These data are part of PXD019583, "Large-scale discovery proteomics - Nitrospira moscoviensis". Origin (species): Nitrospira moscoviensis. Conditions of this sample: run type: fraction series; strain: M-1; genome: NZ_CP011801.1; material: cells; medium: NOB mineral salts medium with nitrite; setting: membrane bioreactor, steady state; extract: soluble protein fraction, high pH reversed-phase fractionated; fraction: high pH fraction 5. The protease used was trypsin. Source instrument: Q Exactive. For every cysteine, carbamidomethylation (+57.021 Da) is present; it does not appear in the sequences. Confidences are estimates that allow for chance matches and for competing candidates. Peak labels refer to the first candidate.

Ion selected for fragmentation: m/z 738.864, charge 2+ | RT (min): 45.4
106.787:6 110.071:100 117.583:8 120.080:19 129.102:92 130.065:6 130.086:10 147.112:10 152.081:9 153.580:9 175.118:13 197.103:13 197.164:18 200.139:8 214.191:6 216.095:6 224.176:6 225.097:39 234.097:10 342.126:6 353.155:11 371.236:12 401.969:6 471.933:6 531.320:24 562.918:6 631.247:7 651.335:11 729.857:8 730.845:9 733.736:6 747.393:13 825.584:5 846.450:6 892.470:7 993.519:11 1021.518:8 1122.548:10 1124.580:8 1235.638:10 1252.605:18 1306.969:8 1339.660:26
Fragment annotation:
y1+: 175.118
y5+: 531.320
y7+: 747.393
y8+: 846.450
y9+: 993.519
y10+: 1124.580
y12+: 1252.605
y13+: 1339.660
b2+: 225.097
b4+: 353.155
a2+: 197.103
prec-H2O++: 729.857
internal-SGA: 216.095
immonium H: 110.071
immonium F: 120.080
Candidates:
#1 HSGAMFVTDVAVSR (99%)
Bond coverage: 8 of 13
Source protein: Nitrogen regulatory protein P-II (glnB, A0A0K2GFB2)
Protein positions: 89-102
Residues the ladder does not order: G3-A4, T8-D9, V10-S13